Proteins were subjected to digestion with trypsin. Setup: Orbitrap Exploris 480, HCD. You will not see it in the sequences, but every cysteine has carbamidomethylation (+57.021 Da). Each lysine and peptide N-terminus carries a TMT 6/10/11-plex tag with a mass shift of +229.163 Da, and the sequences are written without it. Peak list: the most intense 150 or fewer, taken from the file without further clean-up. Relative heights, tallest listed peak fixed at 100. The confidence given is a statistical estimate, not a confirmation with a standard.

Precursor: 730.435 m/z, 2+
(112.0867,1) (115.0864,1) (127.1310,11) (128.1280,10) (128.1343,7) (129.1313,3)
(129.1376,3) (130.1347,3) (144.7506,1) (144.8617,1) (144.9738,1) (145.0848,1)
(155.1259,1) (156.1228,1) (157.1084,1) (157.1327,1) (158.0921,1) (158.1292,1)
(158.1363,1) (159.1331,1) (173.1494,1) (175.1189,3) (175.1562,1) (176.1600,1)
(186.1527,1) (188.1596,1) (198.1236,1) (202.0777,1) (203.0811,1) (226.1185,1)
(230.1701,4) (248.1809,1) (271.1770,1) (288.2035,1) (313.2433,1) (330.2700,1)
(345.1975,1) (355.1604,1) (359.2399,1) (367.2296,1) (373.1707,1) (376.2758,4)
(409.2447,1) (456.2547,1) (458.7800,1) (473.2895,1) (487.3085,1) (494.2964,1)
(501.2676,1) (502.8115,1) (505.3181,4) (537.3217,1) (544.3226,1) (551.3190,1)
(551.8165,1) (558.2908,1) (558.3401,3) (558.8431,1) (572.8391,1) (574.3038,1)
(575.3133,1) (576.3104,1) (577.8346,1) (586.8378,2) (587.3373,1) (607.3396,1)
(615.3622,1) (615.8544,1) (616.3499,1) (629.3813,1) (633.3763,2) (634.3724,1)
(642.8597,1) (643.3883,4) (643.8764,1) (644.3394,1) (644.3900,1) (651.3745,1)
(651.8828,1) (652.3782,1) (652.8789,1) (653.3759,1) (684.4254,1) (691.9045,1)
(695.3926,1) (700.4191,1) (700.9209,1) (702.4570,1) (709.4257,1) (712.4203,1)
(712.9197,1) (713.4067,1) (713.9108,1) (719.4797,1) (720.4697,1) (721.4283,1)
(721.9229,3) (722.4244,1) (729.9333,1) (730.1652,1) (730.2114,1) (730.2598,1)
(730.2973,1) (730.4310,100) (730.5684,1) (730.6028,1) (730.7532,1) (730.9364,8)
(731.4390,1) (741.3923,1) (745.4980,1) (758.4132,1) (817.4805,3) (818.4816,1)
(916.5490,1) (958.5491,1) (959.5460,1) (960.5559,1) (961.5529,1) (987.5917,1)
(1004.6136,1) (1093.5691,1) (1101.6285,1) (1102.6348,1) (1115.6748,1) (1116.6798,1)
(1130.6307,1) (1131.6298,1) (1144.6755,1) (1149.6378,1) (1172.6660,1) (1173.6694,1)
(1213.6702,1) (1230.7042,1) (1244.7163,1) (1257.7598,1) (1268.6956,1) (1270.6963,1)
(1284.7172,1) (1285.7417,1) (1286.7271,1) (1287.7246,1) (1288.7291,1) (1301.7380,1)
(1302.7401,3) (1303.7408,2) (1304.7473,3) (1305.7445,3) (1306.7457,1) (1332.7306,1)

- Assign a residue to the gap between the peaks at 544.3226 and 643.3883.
  Gap 99.0657: valine (V), residue mass 99.0684.

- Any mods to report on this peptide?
  No, none to report.

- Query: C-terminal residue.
  That is arginine (R).

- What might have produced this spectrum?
  1) DKDVANAIR (high, 99%)

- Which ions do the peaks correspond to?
  730.4310 p(2+); 127.1310 tag reporter; 128.1280 tag reporter; 128.1343 tag reporter; 643.3883 y6; 230.1701 whole tag; 129.1313 tag reporter; 721.9229 p-NH3(2+); 558.3401 y8(2+); 175.1189 y1; 129.1376 tag reporter; 130.1347 tag reporter; 817.4805 b3; 586.8378 b7(2+); 551.3190 b6(2+); 1285.7417 b8; 1172.6660 b7; 721.4283 p-H2O(2+); 1115.6748 y8; 722.4244 p-NH3(2+) isotope; 1101.6285 b6; 345.1975 b1; 558.8431 y8(2+) isotope; 494.2964 b5(2+); 587.3373 b7(2+) isotope; 644.3900 y6 isotope; 551.8165 b6(2+) isotope; 758.4132 y7; 473.2895 int. KD; 916.5490 b4; 987.5917 b5; 458.7800 b4(2+); 158.0921 y1-NH3; 1144.6755 a7; 359.2399 y3; 544.3226 y5; 456.2547 y4-NH3; 702.4570 b2; 112.0867 Imm-R-NH3; 818.4816 b3 isotope; 1173.6694 b7 isotope; 1257.7598 a8; 288.2035 y2; 271.1770 y2-NH3; 1102.6348 b6 isotope; 577.8346 b7-H2O(2+); 741.3923 y7-NH3; 1116.6798 y8 isotope; 157.1084 y1-H2O